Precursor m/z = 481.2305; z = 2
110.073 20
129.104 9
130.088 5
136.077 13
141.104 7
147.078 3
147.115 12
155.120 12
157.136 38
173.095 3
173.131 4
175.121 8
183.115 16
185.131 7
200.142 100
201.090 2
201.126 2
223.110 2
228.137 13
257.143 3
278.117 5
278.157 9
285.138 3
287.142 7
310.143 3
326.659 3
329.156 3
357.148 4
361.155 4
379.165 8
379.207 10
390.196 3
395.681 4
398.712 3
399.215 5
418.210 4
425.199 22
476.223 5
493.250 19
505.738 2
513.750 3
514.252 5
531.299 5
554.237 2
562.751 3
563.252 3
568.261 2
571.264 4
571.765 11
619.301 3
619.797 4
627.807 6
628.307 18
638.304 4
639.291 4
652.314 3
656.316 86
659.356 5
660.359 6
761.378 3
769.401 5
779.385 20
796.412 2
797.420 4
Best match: HFVMHYQ
Estimated confidence: medium
Measured neutral mass: 960.446 Da
Ions assigned: imm. H (110.07) | imm. Y (136.08) | y(1) (147.08) | a(2) (257.14) | b(2) (285.14) | y(2) (310.14) | b(5)^2 (326.66) | b(5) (652.31)
Probable co-eluting peptide: AILDNDHQINER (3+), giving y(1) (175.12) | b(2) (185.13) | y(3) (418.21) | y(4) (531.30) | y(5) (659.36) | y(6) (796.41)

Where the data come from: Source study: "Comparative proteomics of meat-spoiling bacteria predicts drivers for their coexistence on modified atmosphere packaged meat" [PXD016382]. Experimental condition: material: bacterial cells; medium: meat simulation medium; time: exponential growth phase. The protease here was trypsin. The fragmentation method was HCD, and the measurements were made on Q Exactive HF-X.